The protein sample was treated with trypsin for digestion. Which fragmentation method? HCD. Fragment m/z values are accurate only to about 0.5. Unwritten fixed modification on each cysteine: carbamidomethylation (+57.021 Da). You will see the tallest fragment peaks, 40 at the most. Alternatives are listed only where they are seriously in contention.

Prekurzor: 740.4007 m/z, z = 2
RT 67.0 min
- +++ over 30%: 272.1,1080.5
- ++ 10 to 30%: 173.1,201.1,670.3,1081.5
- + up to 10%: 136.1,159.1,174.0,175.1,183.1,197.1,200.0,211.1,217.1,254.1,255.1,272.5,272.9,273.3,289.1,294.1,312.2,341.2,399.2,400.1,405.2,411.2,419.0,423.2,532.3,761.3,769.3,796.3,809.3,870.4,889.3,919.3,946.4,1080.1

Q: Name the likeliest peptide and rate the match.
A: SLAQPLTVPWDPR (0.99)

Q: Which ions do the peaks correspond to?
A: imm(W) (159.1), a(2) (173.1), y(1) (175.1), b(2)-H2O (183.1), b(2) (201.1), y(2) or b(3) (272.1), y(5) (670.3), y(6) (769.3), y(7) (870.4), y(9) (1080.5), y(9) isotope (1081.5)